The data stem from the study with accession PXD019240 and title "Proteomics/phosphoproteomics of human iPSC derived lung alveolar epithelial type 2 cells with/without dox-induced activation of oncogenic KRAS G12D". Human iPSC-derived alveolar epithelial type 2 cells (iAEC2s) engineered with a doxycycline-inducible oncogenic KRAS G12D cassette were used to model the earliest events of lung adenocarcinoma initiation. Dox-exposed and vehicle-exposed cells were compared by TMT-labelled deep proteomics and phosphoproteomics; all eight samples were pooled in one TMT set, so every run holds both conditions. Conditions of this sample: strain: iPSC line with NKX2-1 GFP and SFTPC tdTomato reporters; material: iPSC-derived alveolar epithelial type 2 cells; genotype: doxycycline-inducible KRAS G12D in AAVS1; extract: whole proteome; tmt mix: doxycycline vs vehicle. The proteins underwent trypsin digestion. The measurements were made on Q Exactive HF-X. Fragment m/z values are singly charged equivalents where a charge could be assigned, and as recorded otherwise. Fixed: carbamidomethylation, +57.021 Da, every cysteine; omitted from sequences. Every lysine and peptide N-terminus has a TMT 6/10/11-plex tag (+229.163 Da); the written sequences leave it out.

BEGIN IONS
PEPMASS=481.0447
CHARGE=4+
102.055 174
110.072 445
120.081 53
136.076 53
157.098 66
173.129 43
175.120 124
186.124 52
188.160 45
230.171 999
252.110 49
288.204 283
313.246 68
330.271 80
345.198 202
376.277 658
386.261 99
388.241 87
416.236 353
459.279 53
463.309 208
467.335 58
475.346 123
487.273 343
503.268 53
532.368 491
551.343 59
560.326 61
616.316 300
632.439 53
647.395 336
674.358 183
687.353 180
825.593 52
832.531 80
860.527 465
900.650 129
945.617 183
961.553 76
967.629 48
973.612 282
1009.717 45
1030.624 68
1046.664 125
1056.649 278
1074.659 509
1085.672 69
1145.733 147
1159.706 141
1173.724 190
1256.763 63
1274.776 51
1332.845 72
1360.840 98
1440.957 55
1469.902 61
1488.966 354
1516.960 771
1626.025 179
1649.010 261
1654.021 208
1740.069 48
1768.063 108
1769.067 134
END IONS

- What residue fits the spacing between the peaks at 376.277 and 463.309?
  Between the peaks lies a gap of 87.032, matching serine (S), for which the residue mass is 87.032.

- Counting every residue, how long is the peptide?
  The peptide is 12 residues long.

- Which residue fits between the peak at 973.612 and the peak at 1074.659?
  Here the gap is 101.047, a match for threonine (T) with its residue mass of 101.048.

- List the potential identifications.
  SGEKITVTPSSK, probability 99%

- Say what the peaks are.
  376.277 -> y1 | 463.309 -> y2 | 647.395 -> y4 | 503.268 -> b3 | 860.527 -> b4 | 973.612 -> b5 | 1074.659 -> b6 | 1173.724 -> b7 | 1274.776 -> b8 | 1056.649 -> b6-H2O | 1256.763 -> b8-H2O | 832.531 -> a4 | 945.617 -> a5 | 1046.664 -> a6 | 1145.733 -> a7 | 102.055 -> Imm-E | 230.171 -> whole tag

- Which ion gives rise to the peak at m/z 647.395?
  Ion y4 is the peak at m/z 647.395: the last 4 residues (PSSK), charge 1+.

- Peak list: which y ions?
  y1, y2 and y4.

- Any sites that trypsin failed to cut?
  Number missed: 1, directly after K4.

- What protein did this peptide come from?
  BOS complex subunit NOMO1 (NOMO1, Q15155), residues 759 to 770 (not unique: other genes encoding it, 2).